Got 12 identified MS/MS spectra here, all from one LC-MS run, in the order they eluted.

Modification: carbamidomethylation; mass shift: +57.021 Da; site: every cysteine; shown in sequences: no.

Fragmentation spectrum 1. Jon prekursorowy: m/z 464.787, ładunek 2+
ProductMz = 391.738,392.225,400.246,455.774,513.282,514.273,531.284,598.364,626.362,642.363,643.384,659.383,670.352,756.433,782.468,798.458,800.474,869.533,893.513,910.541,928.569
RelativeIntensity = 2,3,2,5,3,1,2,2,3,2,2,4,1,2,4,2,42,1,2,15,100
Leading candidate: LRENLRK
Assignment confidence: good, 90%
Neutral mass: 927.559 Da | Order not fixed by the main ion series: L1-R2, E3-N4
Fragment matches: 391.738 -> b6^2; 513.282 -> b4; 626.362 -> b5; 642.363 -> y5-NH3; 659.383 -> y5; 782.468 -> b6; 798.458 -> y6-NH3; 928.569 -> precursor

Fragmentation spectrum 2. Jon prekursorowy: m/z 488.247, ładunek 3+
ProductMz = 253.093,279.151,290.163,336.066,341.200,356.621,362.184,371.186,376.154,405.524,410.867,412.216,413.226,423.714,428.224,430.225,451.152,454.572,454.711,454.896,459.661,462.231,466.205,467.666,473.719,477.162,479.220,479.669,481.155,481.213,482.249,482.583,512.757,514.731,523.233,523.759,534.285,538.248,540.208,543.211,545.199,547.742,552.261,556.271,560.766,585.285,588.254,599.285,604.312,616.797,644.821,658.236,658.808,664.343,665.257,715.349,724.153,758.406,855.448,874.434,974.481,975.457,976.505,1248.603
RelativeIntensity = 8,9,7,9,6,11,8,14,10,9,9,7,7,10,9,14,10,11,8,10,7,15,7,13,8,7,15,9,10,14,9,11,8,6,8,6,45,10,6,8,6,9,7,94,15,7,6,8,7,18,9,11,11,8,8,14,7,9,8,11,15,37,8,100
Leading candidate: TLHHDGAGRWGAGK
Assignment confidence: good, 90%
Neutral mass: 1461.719 Da | Order not fixed by the main ion series: T1-L2, G6-G13
Fragment matches: 371.186 -> y11^3; 430.225 -> y9^2; 482.249 -> precursor-H2O^3; 482.583 -> precursor-H2O^3 13C; 556.271 -> y11^2; 658.808 -> b13^2; 974.481 -> y10; 1248.603 -> y12

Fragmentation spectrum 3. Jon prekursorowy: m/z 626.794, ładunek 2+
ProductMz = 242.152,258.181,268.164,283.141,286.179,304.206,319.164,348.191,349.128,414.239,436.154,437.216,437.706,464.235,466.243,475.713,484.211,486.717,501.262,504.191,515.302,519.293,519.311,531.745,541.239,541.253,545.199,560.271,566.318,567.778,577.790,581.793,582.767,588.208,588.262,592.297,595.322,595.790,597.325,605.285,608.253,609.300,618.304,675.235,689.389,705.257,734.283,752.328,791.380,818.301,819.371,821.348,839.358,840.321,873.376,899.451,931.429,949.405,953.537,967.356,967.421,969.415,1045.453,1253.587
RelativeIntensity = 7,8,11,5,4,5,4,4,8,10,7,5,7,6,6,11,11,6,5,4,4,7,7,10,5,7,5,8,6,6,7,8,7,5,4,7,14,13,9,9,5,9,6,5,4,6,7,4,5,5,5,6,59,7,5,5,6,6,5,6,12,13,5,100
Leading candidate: ATLQSCQTTDK
Assignment confidence: firm, 99%
Neutral mass: 1251.573 Da | Order not fixed by the main ion series: A1-L3, T8-K11
Fragment matches: 258.181 -> a3; 268.164 -> b3-H2O; 286.179 -> b3; 414.239 -> b4; 464.235 -> y4; 484.211 -> y8^2; 501.262 -> b5; 504.191 -> int. QSCQ; 531.745 -> y9-H2O^2; 582.767 -> y10-NH3^2; 592.297 -> y5; 752.328 -> y6; 821.348 -> y7-H2O; 839.358 -> y7; 873.376 -> b8-NH3; 949.405 -> y8-H2O; 967.421 -> y8

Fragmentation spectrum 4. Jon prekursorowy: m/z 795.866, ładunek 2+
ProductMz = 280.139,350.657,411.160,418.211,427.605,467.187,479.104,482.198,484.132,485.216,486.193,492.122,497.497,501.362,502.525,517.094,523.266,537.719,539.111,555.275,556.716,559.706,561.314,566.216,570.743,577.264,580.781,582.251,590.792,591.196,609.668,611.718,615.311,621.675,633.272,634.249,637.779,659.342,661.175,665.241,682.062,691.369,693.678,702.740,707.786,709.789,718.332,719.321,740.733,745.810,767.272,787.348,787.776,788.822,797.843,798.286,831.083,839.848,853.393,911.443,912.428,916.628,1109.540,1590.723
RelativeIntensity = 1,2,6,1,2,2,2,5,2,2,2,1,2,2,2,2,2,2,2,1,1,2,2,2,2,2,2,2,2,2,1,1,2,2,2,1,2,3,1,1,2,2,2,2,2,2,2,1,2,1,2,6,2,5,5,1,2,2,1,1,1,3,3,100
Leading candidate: [-17.0265]-QGGANAPTHDQIENR
Assignment confidence: good, 90%
Neutral mass: 1589.717 Da | Order not fixed by the main ion series: Q1-N5, P7-T8, H9-D10, Q11-I12, E13-R15
Fragment matches: 411.160 -> b5; 418.211 -> y3; 482.198 -> b6; 555.275 -> y9^2; 590.792 -> y10^2; 659.342 -> y5; 787.348 -> precursor-NH3^2; 911.443 -> y7; 1109.540 -> y9

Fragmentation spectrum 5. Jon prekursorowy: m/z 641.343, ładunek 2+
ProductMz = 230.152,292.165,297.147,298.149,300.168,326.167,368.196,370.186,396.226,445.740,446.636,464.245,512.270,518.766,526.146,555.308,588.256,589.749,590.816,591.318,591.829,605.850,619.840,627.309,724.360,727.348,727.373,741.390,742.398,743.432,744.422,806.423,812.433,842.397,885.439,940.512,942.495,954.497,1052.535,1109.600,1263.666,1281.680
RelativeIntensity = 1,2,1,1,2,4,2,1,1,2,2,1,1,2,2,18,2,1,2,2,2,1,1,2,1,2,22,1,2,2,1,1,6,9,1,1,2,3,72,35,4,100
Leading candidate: TKPLDPATEPGR
Assignment confidence: good, 90%
Neutral mass: 1280.671 Da | Order not fixed by the main ion series: P3-L4, P6-R12
Fragment matches: 230.152 -> b2; 555.308 -> b5; 590.816 -> y11^2; 591.318 -> y11^2 13C; 727.373 -> y7; 842.397 -> y8; 1052.535 -> y10; 1281.680 -> precursor

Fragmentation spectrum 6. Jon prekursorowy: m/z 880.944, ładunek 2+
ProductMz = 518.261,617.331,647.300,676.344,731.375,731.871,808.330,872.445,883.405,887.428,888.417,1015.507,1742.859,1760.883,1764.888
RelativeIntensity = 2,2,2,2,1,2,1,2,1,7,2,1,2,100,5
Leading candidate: EVAAFVEKPDQATAER
Assignment confidence: good, 90%
Neutral mass: 1759.873 Da | Order not fixed by the main ion series: E1-A3, A4-F5, P9-R16
Fragment matches: 518.261 -> b5; 617.331 -> b6; 731.375 -> y13^2; 731.871 -> y13^2 13C; 872.445 -> precursor-NH3^2; 887.428 -> y8; 1015.507 -> y9; 1760.883 -> precursor

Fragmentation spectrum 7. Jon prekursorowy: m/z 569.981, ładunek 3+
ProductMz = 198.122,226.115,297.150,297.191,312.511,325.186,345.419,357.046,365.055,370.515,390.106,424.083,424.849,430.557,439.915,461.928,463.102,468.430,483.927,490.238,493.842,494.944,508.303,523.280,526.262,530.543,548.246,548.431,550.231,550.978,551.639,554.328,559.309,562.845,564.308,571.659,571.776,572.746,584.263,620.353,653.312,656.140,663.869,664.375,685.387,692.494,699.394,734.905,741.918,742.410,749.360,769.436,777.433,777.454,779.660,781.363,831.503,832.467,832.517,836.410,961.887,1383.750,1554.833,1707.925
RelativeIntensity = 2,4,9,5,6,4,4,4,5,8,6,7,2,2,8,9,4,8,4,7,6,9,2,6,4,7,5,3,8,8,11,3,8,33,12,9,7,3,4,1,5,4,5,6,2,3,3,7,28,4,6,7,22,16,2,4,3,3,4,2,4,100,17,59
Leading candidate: GPAVGSDHRPIVVTFR
Assignment confidence: good, 90%
Neutral mass: 1706.921 Da | Order not fixed by the main ion series: H8-R9, P10-R16
Fragment matches: 198.122 -> a3; 226.115 -> b3; 297.191 -> a4; 325.186 -> b4; 494.944 -> y13^3; 550.978 -> y15^3; 554.328 -> y9-NH3^2; 562.845 -> y9^2; 564.308 -> precursor-NH3^3; 584.263 -> b7; 620.353 -> y10^2; 663.869 -> y11^2; 664.375 -> y11^2 13C; 741.918 -> y13^2; 777.433 -> y14^2; 831.503 -> y7; 1383.750 -> y12; 1707.925 -> precursor

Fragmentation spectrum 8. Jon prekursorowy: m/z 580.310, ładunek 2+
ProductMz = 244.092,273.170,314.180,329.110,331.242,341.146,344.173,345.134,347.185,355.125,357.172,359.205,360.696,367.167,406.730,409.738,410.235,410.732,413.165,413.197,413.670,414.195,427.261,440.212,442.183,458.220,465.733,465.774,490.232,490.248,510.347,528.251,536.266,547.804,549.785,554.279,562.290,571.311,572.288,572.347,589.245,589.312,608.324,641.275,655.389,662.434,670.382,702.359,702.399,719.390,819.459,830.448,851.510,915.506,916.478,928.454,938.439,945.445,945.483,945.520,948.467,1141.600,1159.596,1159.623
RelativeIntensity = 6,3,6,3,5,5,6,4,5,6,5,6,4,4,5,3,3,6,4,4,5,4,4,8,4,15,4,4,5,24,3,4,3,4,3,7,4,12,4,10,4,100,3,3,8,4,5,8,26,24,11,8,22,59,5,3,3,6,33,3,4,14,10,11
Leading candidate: LTDQIVMSPR
Assignment confidence: firm, 99%
Neutral mass: 1158.605 Da | Order not fixed by the main ion series: L1-T2, S8-R10
Fragment matches: 244.092 -> int. DQ; 359.205 -> y3; 406.730 -> y7-H2O^2; 440.212 -> b4-H2O; 458.220 -> b4; 490.248 -> y4; 554.279 -> b5-NH3; 571.311 -> b5; 572.288 -> y5-NH3; 589.312 -> y5; 670.382 -> b6; 702.399 -> y6; 830.448 -> y7; 928.454 -> y8-NH3; 945.483 -> y8; 1159.623 -> precursor

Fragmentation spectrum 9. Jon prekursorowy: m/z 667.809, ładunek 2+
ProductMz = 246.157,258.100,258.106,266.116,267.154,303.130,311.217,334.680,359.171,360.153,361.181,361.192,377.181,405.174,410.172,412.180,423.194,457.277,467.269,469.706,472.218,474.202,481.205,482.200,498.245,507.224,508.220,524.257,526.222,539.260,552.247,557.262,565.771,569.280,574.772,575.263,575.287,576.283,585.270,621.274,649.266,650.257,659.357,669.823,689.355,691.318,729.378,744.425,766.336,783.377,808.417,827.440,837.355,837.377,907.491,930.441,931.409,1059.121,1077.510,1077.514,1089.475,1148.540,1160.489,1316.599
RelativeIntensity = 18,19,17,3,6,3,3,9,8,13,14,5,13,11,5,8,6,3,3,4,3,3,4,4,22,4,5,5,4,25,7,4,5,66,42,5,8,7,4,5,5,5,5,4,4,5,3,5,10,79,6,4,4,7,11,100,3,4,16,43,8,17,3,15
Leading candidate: GEAFFDVAHDAR
Assignment confidence: firm, 99%
Neutral mass: 1333.603 Da | Order not fixed by the main ion series: G1-E2
Fragment matches: 246.157 -> y2; 258.106 -> b3; 334.680 -> y6^2; 361.181 -> y3; 377.181 -> a4; 405.174 -> b4; 410.172 -> int. FFD; 481.205 -> int. AFFD; 498.245 -> y4; 539.260 -> y9^2; 552.247 -> b5; 565.771 -> y10-H2O^2; 569.280 -> y5; 574.772 -> y10^2; 649.266 -> b6-H2O; 766.336 -> b7; 783.377 -> y7; 837.377 -> b8; 930.441 -> y8; 1077.510 -> y9; 1089.475 -> b10; 1148.540 -> y10; 1160.489 -> b11

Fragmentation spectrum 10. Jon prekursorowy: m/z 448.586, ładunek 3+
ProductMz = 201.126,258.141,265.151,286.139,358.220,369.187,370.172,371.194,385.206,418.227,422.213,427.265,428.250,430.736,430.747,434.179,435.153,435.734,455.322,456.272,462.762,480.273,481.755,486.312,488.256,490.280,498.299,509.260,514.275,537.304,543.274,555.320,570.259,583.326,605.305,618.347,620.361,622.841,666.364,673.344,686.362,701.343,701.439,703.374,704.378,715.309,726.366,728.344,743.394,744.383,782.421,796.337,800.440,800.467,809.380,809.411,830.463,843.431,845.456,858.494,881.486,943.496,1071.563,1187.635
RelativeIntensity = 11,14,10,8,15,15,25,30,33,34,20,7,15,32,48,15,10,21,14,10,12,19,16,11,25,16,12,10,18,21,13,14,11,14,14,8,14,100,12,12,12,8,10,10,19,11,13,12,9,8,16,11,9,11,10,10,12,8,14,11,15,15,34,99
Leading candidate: VGDIVVAFRPDR
Assignment confidence: good, 90%
Neutral mass: 1342.736 Da | Order not fixed by the main ion series: D3-I4, V6-R12
Fragment matches: 286.139 -> int. GDI; 369.187 -> y3-H2O; 370.172 -> y3-NH3; 385.206 -> b4; 430.736 -> y7^2; 480.273 -> y8^2; 622.841 -> y11^2; 673.344 -> y5-NH3; 743.394 -> y6-H2O; 744.383 -> y6-NH3; 843.431 -> y7-NH3; 1187.635 -> y10

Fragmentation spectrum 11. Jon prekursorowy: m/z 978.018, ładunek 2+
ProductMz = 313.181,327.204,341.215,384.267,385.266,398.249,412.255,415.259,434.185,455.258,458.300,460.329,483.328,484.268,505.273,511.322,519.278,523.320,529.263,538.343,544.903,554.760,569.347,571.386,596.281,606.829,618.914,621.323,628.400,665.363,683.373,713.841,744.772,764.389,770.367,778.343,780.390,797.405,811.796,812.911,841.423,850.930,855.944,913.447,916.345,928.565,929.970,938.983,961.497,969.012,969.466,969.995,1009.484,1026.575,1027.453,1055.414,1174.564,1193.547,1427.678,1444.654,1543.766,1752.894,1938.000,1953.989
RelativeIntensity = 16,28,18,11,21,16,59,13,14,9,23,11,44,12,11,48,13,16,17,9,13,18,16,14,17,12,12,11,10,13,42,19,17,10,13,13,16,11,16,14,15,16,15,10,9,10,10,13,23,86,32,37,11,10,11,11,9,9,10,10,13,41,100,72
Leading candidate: ALAGVVGDNDDQTAGIAIVR
Assignment confidence: good, 90%
Neutral mass: 1954.021 Da | Order not fixed by the main ion series: A1-V5, G7-D8, Q12-G15, A17-R20
Fragment matches: 327.204 -> int. AGVV; 341.215 -> int. LAGV; 412.255 -> b5; 458.300 -> y4; 483.328 -> a6; 511.322 -> b6; 571.386 -> y5; 665.363 -> b8-H2O; 683.373 -> b8; 713.841 -> y14-H2O^2; 780.390 -> b9-NH3; 797.405 -> b9; 812.911 -> y16-H2O^2; 841.423 -> y17-H2O^2; 928.565 -> y9; 969.012 -> precursor-H2O^2; 1026.575 -> y10-NH3; 1027.453 -> b11; 1427.678 -> y14-NH3; 1543.766 -> y15; 1752.894 -> y18-H2O

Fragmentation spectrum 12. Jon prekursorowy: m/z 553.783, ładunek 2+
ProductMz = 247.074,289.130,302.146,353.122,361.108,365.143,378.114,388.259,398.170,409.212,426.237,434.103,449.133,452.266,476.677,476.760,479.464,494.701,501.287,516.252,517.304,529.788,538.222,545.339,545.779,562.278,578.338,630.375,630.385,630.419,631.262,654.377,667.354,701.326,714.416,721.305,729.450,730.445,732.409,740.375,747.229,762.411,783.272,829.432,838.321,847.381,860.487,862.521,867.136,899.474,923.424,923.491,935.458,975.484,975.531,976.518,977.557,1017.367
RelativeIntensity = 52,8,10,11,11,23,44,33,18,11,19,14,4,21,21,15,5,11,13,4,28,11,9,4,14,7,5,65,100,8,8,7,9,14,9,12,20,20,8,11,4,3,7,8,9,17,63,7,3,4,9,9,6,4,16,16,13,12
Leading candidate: MDMVIEAGLK
Assignment confidence: firm, 99%
Neutral mass: 1105.551 Da | Order not fixed by the main ion series: A7-G8, L9-K10
Fragment matches: 247.074 -> b2; 378.114 -> b3; 388.259 -> y4; 517.304 -> y5; 630.385 -> y6; 729.450 -> y7; 847.381 -> b8; 860.487 -> y8; 975.531 -> y9

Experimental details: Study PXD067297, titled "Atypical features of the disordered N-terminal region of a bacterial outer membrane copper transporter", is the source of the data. Sample organism: Caulobacter vibrioides NA1000. Conditions of this sample: strain: NA1000; medium: PYE. The protein sample was treated with trypsin for digestion. Spectra were acquired on timsTOF Pro.